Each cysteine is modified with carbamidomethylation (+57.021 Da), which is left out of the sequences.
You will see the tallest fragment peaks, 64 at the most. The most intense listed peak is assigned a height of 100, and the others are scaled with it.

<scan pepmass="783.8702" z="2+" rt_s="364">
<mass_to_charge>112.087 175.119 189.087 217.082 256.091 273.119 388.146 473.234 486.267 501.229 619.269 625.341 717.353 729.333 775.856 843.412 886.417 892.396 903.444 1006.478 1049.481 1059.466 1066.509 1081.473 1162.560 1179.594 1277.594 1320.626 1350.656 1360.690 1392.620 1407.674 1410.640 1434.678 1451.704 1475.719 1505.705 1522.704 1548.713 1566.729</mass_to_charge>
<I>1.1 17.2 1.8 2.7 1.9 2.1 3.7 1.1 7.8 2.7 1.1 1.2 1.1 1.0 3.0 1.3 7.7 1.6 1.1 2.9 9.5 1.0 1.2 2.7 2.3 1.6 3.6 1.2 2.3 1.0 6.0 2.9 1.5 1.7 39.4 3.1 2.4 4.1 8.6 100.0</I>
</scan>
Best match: DTGNLYCTRPVDR [secure]
Chemical formula: C64H103N21O23S
Calculated monoisotopic mass: 1565.7256 Da
Share of listed intensity explained: 86%
Cleavages seen: 8 of 12
Neutral mass: 1565.726 Da
Residues the ladder does not order: G3-N4, C7-R9, P10-V11
Interpreted peaks: 175.119: y1; 486.267: y4; 903.444: y7; 1066.509: y8; 1179.594: y9; 1350.656: y11; 1451.704: y12; 217.082: b2; 388.146: b4; 501.229: b5; 1081.473: b9; 1277.594: b11; 1392.620: b12; 273.119: y2-NH3; 625.341: y5-NH3; 886.417: y7-NH3; 1049.481: y8-NH3; 1162.560: y9-NH3; 1434.678: y12-NH3; 717.353: y12-H2O 2+; 256.091: b3-H2O; 189.087: a2; 473.234: a5; 1566.729: parent; 112.087: imm R-NH3

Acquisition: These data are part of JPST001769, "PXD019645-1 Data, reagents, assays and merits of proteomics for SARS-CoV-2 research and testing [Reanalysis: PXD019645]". Digestion: trypsin. Acquired on Orbitrap Fusion Lumos.